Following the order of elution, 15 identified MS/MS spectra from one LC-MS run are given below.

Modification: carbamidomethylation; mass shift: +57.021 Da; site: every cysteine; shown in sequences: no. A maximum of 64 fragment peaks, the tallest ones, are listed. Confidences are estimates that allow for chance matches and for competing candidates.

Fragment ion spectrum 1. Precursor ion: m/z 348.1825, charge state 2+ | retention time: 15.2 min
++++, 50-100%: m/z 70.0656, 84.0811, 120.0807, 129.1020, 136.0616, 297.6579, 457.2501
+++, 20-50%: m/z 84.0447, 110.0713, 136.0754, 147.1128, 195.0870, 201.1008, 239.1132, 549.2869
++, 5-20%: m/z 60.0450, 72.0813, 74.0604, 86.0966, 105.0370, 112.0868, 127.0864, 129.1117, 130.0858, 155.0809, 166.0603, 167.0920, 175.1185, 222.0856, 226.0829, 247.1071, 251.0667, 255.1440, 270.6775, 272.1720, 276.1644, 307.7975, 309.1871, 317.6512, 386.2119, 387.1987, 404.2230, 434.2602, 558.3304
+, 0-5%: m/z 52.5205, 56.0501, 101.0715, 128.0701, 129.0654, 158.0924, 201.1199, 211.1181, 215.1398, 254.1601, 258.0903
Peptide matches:
- HTAGGPR (good)
Peak assignments:
175.1185,y1
272.1720,y2
386.2119,y4
457.2501,y5
239.1132,b2
158.0924,y1-NH3
254.1601,y2-H2O
255.1440,y2-NH3
211.1181,a2
70.0656,immonium P
74.0604,immonium T
110.0713,immonium H
112.0868,immonium R-NH3
129.1117,immonium R

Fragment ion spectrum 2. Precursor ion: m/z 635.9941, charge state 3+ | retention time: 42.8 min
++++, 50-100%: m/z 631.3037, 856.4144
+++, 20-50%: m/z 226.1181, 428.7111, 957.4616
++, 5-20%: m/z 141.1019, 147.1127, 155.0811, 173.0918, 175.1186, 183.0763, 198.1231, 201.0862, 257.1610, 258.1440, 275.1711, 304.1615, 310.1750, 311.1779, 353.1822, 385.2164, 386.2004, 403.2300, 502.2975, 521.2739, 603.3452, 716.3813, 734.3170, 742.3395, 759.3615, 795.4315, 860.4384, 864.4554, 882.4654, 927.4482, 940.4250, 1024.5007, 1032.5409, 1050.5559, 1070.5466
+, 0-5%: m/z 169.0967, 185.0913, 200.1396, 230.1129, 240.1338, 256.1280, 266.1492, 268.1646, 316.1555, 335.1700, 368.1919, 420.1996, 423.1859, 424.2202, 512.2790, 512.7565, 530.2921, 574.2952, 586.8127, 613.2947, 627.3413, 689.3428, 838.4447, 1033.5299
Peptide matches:
- AKTQTPPASPAPQPTEER (firm)
Peak assignments:
175.1186,y1
304.1615,y2
631.3037,y5
316.1555,y5++
759.3615,y6
856.4144,y7
428.7111,y7++
927.4482,y8
1024.5007,y9
512.7565,y9++
200.1396,b2
530.2921,b5
627.3413,b6
795.4315,b8
882.4654,b9
1050.5559,b11
613.2947,y5-H2O
742.3395,y6-NH3
420.1996,y7-NH3++
512.2790,b5-H2O
864.4554,b9-H2O
1032.5409,b11-H2O
1033.5299,b11-NH3
502.2975,a5
141.1019,internal-PA-CO
169.0967,internal-PA
185.0913,internal-SP
198.1231,internal-PQ-CO
226.1181,internal-PQ
230.1129,internal-TQ
256.1280,internal-PAS
266.1492,internal-PPA
353.1822,internal-PPAS
424.2202,internal-QTPP
521.2739,internal-PPASPA

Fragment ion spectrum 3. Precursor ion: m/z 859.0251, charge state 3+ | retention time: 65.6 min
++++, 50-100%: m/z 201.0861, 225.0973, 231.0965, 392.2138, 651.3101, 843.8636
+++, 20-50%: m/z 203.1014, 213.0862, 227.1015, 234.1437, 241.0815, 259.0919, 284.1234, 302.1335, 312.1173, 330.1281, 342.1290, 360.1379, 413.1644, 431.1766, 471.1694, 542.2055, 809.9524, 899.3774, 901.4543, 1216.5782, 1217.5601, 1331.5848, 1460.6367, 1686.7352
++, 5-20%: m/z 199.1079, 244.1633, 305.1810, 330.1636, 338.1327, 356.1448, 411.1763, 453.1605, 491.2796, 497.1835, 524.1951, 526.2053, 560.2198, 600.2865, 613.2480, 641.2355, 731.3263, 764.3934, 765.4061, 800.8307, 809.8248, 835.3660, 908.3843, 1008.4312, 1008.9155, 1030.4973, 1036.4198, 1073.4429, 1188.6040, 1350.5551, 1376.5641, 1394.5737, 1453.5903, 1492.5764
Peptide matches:
- AETEEAEEPEEDGEEHICVSASK (firm)
Peak assignments:
234.1437,y2
305.1810,y3
392.2138,y4
491.2796,y5
651.3101,y6
764.3934,y7
901.4543,y8
1030.4973,y9
1331.5848,y12
1460.6367,y13
1686.7352,y15
843.8636,y15++
908.3843,y16++
1008.4312,y18++
201.0861,b2
302.1335,b3
431.1766,b4
560.2198,b5
899.3774,y16-H2O++
284.1234,b3-H2O
413.1644,b4-H2O
542.2055,b5-H2O
613.2480,b6-H2O
199.1079,internal-EP-CO
203.1014,internal-ET-CO
213.0862,internal-ET-H2O
227.1015,internal-EP
231.0965,internal-ET
241.0815,internal-EE-H2O
259.0919,internal-EE
312.1173,internal-EEA-H2O
330.1281,internal-EEA
338.1327,internal-EEP-H2O
342.1290,internal-ETE-H2O
356.1448,internal-EEP
360.1379,internal-ETE
411.1763,internal-HIC
471.1694,internal-PEED

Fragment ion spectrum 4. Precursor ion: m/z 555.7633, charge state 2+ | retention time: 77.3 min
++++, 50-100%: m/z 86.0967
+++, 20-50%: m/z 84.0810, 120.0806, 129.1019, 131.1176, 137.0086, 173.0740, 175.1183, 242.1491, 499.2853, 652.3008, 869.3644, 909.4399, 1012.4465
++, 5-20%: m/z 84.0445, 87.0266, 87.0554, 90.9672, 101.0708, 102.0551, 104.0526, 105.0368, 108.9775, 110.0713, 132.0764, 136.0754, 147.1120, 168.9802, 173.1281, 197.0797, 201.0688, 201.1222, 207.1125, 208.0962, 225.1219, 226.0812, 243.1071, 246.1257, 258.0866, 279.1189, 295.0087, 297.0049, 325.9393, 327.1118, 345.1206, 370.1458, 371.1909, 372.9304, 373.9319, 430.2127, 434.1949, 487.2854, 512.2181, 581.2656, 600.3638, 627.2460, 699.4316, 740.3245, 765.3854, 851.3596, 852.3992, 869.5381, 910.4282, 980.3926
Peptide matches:
- QLEILS(ph)GDR (firm)
Peak assignments:
175.1183,y1
627.2460,y5
740.3245,y6
869.3644,y7
242.1491,b2
371.1909,b3
851.3596,y7-H2O
225.1219,b2-NH3
101.0708,a1
84.0445,immonium E-H2O
86.0967,immonium L/I
102.0551,immonium E

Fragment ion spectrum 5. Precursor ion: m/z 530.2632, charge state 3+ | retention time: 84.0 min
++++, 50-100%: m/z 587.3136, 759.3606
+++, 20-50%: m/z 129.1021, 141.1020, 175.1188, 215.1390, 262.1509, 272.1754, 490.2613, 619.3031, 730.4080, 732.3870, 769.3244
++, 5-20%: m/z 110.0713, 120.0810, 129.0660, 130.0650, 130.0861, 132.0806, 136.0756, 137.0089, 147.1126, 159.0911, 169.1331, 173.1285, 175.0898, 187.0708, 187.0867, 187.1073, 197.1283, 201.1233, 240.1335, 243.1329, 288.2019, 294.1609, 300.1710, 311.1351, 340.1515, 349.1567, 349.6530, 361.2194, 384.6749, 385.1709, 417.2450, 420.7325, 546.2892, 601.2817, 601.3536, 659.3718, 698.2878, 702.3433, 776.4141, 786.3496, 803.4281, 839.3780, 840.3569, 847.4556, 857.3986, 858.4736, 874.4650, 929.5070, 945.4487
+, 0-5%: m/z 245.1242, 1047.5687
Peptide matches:
- QFSHTNAALEEVSR (firm)
Peak assignments:
175.1188,y1
262.1509,y2
361.2194,y3
490.2613,y4
619.3031,y5
732.3870,y6
803.4281,y7
874.4650,y8
601.2817,b5
786.3496,b7
857.3986,b8
245.1242,y2-NH3
698.2878,b6-NH3
349.1567,b6-H2O++
349.6530,b6-NH3++
769.3244,b7-NH3
384.6749,b7-H2O++
385.1709,b7-NH3++
839.3780,b8-H2O
840.3569,b8-NH3
110.0713,immonium H
120.0810,immonium F
Probably mixed in: LWGDPVESR, 2+, precursor 529.76. Ions: b2 300.1710, y5 587.3136, y6 702.3433, y7 759.3606, y8 945.4487

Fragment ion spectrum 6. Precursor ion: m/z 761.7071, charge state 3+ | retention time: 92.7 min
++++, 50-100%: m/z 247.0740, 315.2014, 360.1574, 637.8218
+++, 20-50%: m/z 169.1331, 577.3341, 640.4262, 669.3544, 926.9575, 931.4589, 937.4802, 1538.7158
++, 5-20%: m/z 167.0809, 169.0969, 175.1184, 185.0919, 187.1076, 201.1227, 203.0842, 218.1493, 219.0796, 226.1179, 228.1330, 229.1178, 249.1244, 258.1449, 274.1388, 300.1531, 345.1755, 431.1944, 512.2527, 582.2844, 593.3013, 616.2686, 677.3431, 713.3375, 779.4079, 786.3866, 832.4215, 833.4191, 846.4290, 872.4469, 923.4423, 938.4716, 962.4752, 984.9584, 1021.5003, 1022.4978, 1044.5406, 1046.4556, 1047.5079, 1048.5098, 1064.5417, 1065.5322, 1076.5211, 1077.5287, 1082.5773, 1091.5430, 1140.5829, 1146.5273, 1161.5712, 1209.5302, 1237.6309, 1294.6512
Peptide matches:
- MDLAPSKDMGPPKENEIDPAK (firm)
Peak assignments:
218.1493,y2
315.2014,y3
786.3866,y7
1140.5829,y10
1237.6309,y11
1294.6512,y12
926.9575,y17++
962.4752,y18++
1076.5211,y20++
247.0740,b2
360.1574,b3
431.1944,b4
1046.4556,b10
984.9584,b18++
201.1227,y2-NH3
219.0796,a2
300.1531,internal-DLA

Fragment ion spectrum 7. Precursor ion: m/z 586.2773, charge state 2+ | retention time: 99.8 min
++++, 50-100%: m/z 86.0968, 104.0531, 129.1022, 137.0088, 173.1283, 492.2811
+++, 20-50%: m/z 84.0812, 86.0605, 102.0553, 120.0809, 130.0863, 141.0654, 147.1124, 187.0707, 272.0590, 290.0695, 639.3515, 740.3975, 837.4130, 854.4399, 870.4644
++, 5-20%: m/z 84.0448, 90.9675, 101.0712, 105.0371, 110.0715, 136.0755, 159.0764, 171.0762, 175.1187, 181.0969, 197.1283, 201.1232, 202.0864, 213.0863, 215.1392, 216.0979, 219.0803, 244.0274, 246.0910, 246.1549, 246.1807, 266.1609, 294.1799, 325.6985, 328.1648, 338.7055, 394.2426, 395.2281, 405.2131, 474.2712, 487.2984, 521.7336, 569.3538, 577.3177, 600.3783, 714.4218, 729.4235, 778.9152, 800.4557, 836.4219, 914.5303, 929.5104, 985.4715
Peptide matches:
- ADMNTFPTFK (firm)
Peak assignments:
147.1124,y1
294.1799,y2
395.2281,y3
492.2811,y4
639.3515,y5
740.3975,y6
854.4399,y7
985.4715,y8
187.0707,b2
129.1022,y1-H2O
130.0863,y1-NH3
474.2712,y4-H2O
836.4219,y7-H2O
837.4130,y7-NH3
159.0764,a2
84.0812,immonium K-NH3
104.0531,immonium M
120.0809,immonium F

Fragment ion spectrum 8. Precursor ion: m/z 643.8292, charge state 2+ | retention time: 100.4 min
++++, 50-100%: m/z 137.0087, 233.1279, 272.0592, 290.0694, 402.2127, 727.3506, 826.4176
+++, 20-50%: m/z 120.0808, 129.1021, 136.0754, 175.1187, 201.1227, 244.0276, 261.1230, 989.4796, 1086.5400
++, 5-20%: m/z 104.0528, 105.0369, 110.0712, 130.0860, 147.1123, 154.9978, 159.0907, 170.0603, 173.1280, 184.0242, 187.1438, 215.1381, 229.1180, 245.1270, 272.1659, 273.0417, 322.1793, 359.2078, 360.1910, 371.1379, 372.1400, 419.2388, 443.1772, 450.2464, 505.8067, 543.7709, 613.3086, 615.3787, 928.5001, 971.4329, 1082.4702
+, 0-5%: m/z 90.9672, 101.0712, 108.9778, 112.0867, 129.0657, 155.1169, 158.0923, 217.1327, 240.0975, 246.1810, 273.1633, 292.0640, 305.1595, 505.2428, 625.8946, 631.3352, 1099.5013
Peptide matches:
- LSPYVNYQFR (firm)
Peak assignments:
175.1187,y1
450.2464,y3
613.3086,y4
727.3506,y5
826.4176,y6
989.4796,y7
1086.5400,y8
543.7709,y8++
201.1227,b2
158.0923,y1-NH3
305.1595,y2-NH3
173.1280,a2
360.1910,internal-PYV
505.2428,internal-VNYQ
101.0712,immonium Q
112.0867,immonium R-NH3
120.0808,immonium F
136.0754,immonium Y

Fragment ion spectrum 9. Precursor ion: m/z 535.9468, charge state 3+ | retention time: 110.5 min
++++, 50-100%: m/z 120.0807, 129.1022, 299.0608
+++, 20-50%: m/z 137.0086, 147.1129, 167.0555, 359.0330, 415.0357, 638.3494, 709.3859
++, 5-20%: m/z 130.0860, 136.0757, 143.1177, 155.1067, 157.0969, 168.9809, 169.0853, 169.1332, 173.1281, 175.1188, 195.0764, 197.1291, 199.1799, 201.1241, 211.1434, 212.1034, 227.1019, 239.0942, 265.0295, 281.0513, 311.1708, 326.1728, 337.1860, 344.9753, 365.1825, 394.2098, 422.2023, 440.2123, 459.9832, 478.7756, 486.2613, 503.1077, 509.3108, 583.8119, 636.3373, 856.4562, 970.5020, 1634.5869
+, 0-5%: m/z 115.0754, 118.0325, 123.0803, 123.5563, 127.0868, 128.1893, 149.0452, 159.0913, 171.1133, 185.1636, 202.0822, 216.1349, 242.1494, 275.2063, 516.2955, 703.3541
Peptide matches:
- NPEVPVNFAEFSKK (firm)
Peak assignments:
147.1129,y1
275.2063,y2
509.3108,y4
638.3494,y5
709.3859,y6
856.4562,y7
970.5020,y8
583.8119,y10++
212.1034,b2
440.2123,b4
636.3373,b6
129.1022,y1-H2O
130.0860,y1-NH3
311.1708,y5-NH3++
195.0764,b2-NH3
422.2023,b4-H2O
326.1728,internal-PEV
120.0807,immonium F

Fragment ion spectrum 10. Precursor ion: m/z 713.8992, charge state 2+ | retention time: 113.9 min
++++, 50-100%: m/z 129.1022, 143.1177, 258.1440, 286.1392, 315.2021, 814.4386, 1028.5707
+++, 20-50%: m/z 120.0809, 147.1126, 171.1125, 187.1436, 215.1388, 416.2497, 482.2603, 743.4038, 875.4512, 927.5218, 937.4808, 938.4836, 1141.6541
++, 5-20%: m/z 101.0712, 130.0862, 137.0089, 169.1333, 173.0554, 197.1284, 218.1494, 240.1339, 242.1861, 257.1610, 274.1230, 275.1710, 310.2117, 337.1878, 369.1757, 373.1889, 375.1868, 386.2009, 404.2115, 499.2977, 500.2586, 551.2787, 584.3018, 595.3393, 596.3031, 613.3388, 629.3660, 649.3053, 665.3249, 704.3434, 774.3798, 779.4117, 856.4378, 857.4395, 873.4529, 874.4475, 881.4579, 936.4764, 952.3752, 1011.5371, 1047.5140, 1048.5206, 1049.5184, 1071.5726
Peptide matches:
- DGILTLANNVTPAK (firm)
Peak assignments:
147.1126,y1
218.1494,y2
315.2021,y3
416.2497,y4
629.3660,y6
743.4038,y7
814.4386,y8
927.5218,y9
1028.5707,y10
1141.6541,y11
173.0554,b2
286.1392,b3
1011.5371,b10
129.1022,y1-H2O
130.0862,y1-NH3
482.2603,b5-H2O
595.3393,b6-H2O
258.1440,a3
143.1177,internal-GI-CO
171.1125,internal-GI
187.1436,internal-LT-CO
197.1284,internal-LT-H2O
215.1388,internal-LT

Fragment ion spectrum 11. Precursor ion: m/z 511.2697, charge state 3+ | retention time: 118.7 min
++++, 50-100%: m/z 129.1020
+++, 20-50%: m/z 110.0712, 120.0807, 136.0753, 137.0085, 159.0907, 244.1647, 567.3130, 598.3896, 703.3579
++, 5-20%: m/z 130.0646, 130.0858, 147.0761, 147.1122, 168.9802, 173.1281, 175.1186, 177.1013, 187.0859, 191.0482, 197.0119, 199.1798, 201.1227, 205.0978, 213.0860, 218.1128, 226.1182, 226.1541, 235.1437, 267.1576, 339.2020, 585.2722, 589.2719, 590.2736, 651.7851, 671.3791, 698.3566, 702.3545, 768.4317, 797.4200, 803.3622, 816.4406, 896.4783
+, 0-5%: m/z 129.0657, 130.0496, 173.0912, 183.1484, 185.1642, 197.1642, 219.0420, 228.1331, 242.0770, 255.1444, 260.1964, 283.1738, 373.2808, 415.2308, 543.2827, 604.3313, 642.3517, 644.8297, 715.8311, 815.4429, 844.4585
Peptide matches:
- KSQAWSDMPQIIK (firm)
Peak assignments:
147.1122,y1
260.1964,y2
373.2808,y3
598.3896,y5
844.4585,y7
702.3545,y12++
415.2308,b4
803.3622,b7
129.1020,y1-H2O
130.0858,y1-NH3
159.0907,immonium W

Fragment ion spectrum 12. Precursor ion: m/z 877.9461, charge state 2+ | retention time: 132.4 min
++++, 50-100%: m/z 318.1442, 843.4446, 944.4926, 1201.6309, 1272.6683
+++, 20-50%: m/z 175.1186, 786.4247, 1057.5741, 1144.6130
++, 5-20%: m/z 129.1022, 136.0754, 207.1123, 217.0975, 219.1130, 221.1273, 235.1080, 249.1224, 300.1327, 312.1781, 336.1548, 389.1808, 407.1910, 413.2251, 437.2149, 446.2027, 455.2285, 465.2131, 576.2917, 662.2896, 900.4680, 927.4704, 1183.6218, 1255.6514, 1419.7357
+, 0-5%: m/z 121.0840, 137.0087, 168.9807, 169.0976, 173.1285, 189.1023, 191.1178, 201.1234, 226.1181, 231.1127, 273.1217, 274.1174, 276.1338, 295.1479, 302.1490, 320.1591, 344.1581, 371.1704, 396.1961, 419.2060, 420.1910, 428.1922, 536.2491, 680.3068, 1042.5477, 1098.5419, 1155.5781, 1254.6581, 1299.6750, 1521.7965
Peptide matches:
- FSTFAGSITGPLYTHR (firm)
Peak assignments:
175.1186,y1
312.1781,y2
413.2251,y3
576.2917,y4
786.4247,y6
843.4446,y7
944.4926,y8
1057.5741,y9
1144.6130,y10
1201.6309,y11
1272.6683,y12
1419.7357,y13
235.1080,b2
336.1548,b3
295.1479,y2-NH3
396.1961,y3-NH3
927.4704,y8-NH3
1183.6218,y11-H2O
1254.6581,y12-H2O
1255.6514,y12-NH3
217.0975,b2-H2O
318.1442,b3-H2O
465.2131,b4-H2O
536.2491,b5-H2O
680.3068,b7-H2O
207.1123,a2
173.1285,internal-SI-CO
191.1178,internal-FA-CO
201.1234,internal-SI
219.1130,internal-FA
221.1273,internal-TF-CO
231.1127,internal-TF-H2O
249.1224,internal-TF
276.1338,internal-FAG
302.1490,internal-TFA-H2O
320.1591,internal-TFA
407.1910,internal-STFA
136.0754,immonium Y

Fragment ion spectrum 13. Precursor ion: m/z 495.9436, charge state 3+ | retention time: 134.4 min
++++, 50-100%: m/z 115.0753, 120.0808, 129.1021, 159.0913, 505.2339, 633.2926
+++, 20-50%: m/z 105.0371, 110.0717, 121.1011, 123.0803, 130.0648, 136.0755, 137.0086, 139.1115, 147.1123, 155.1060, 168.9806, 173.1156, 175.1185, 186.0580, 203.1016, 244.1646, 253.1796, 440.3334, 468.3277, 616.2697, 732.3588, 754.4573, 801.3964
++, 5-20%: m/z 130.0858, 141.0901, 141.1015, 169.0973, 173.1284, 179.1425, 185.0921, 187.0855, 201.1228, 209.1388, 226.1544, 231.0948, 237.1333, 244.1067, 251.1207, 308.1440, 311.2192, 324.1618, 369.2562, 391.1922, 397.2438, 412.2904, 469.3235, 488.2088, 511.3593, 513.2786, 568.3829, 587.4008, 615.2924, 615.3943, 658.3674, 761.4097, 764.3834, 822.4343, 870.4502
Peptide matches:
- KLGLVGWVQNTDR (firm)
Peak assignments:
175.1185,y1
391.1922,y3
505.2339,y4
633.2926,y5
732.3588,y6
412.2904,b4
511.3593,b5
568.3829,b6
754.4573,b7
488.2088,y4-NH3
616.2697,y5-NH3
308.1440,y5-H2O++
141.1015,b3-H2O++
159.0913,immonium W

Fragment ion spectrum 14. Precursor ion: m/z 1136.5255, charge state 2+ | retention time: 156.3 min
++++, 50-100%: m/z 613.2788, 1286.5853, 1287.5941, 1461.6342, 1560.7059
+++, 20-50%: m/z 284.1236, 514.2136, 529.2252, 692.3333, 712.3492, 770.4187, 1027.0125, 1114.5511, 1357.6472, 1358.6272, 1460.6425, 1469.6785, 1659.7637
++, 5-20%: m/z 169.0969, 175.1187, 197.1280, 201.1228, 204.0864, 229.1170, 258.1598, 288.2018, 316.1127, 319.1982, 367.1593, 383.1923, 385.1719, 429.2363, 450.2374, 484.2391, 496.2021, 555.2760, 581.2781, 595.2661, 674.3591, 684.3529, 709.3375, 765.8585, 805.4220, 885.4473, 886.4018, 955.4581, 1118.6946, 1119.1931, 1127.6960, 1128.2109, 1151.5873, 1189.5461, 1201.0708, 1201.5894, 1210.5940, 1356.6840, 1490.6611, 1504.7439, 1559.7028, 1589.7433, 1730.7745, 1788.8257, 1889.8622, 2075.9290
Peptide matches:
- VPADTEVVCAPPTAY(ph)IDFAR (good)
Peak assignments:
175.1187,y1
1461.6342,y12
1560.7059,y13
1659.7637,y14
1788.8257,y15
1889.8622,y16
2075.9290,y18
197.1280,b2
383.1923,b4
484.2391,b5
613.2788,b6
712.3492,b7
886.4018,y15-NH3++
595.2661,b6-H2O
684.3529,a7
284.1236,internal-PAD
385.1719,internal-PADT
429.2363,internal-TEVV
514.2136,internal-PADTE

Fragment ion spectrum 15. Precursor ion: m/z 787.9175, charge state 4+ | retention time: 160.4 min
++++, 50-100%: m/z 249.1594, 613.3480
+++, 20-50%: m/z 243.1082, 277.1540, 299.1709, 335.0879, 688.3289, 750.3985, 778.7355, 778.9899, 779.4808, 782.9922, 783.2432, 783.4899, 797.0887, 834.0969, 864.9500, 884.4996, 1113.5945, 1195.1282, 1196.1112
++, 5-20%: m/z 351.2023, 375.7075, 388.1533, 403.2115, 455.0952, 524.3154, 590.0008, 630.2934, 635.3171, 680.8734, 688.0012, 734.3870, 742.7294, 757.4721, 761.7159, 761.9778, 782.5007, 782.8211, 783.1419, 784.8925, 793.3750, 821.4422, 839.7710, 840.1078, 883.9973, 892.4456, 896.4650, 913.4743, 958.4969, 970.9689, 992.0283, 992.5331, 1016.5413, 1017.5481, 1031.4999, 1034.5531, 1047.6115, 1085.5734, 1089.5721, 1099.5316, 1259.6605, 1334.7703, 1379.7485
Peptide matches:
- YLGQGLQYGSVTDLRHPTDLLAHPLPMR (good)
Peak assignments:
403.2115,y3
613.3480,y5
750.3985,y6
375.7075,y6++
821.4422,y7
1047.6115,y9
524.3154,y9++
680.8734,y12++
883.9973,y15++
992.0283,y17++
1113.5945,y20++
742.7294,y20+++
1195.1282,y21++
797.0887,y21+++
839.7710,y22+++
896.4650,y24+++
277.1540,b2
249.1594,a2
243.1082,internal-GQG
299.1709,internal-LGQ
840.1078,y22+++ 13C
884.4996,y15++ 13C
992.5331,y17++ 13C

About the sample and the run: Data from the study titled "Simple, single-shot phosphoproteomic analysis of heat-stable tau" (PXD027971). The study's record names Macaca mulatta and Rattus norvegicus. Proteins were digested with trypsin. Spectra from Q Exactive.